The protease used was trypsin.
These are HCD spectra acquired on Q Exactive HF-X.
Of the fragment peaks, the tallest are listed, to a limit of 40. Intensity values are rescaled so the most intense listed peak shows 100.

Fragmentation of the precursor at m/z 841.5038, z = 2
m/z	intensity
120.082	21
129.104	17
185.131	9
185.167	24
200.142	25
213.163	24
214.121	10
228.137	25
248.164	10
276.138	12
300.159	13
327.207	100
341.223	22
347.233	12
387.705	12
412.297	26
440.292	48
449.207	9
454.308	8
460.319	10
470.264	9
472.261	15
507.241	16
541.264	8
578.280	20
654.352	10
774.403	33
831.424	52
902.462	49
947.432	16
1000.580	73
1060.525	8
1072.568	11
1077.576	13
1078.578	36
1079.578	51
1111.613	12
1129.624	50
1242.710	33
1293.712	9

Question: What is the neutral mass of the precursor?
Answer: Taking the proton mass 1.00728 off the m/z and then multiplying by 2 gives 1680.993 Da.

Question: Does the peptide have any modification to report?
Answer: Modifications to report: none.

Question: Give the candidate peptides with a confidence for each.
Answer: LVNLIEPNDTLIVTK (prob. 99%)

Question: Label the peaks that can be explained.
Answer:
- y2, 248.164
- y3, 347.233
- y4, 460.319
- y9, 1000.580
- y10, 1129.624
- y11, 1242.710
- b2, 213.163
- b3, 327.207
- b4, 440.292
- y1-H2O, 129.104
- y10-H2O, 1111.613
- a2, 185.167
- a4, 412.297
- int NL-CO, 200.142
- int VN, 214.121
- int NL, 228.137
- int NLI, 341.223
- int NLIE, 470.264
- int PNDTLI, 654.352

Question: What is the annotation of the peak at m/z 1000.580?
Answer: m/z 1000.580 is y9: the last 9 residues (PNDTLIVTK), charge 1+.

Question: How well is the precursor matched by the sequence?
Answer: A theoretical m/z of 841.4904 puts the error at +16.0 ppm.

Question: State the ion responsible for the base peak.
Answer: m/z 327.207 is b3: the first 3 residues (LVN), charge 1+.

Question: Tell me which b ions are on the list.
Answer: b2, b3 and b4.